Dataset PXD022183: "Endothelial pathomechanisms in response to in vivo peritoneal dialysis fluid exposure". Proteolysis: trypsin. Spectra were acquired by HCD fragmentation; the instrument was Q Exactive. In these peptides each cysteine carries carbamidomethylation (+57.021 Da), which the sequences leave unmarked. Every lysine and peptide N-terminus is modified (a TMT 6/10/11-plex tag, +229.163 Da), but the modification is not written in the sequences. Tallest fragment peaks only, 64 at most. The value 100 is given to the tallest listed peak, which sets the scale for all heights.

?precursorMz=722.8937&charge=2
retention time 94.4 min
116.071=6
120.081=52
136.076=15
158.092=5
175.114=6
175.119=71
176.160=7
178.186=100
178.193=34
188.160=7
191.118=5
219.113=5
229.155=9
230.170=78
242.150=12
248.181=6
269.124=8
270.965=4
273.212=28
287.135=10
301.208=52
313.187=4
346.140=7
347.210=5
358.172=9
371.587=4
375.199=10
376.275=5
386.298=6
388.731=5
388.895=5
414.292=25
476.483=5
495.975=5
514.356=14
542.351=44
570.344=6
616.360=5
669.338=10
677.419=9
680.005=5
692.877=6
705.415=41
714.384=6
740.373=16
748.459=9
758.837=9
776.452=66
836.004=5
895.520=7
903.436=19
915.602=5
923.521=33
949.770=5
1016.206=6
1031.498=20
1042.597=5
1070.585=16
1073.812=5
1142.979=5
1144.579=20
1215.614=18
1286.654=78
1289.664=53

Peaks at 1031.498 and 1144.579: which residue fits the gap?
The residue matching the gap of 113.081 is leucine or isoleucine (L/I), residue mass 113.084.

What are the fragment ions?
m/z 230.170: cleaved tag
m/z 175.119: y1
m/z 776.452: b5
m/z 301.208: b1
m/z 120.081: F immonium
m/z 542.351: b3
m/z 705.415: b4
m/z 923.521: b6
m/z 273.212: a1
m/z 414.292: b2
m/z 1144.579: y9
m/z 1031.498: y8
m/z 903.436: y7
m/z 1070.585: b7
m/z 740.373: y6
m/z 136.076: Y immonium
m/z 514.356: a3
m/z 242.150: internal LQ
m/z 375.199: y3
m/z 287.135: y2-NH3
m/z 669.338: y5
m/z 358.172: y3-NH3
m/z 677.419: a4
m/z 748.459: a5
m/z 895.520: a6
m/z 386.298: a2
m/z 714.384: precursor-NH3(2+)
m/z 158.092: y1-NH3
m/z 1042.597: a7
m/z 191.118: internal AF-CO
m/z 219.113: internal AF

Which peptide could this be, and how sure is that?
ALQYAFFAER (0.99)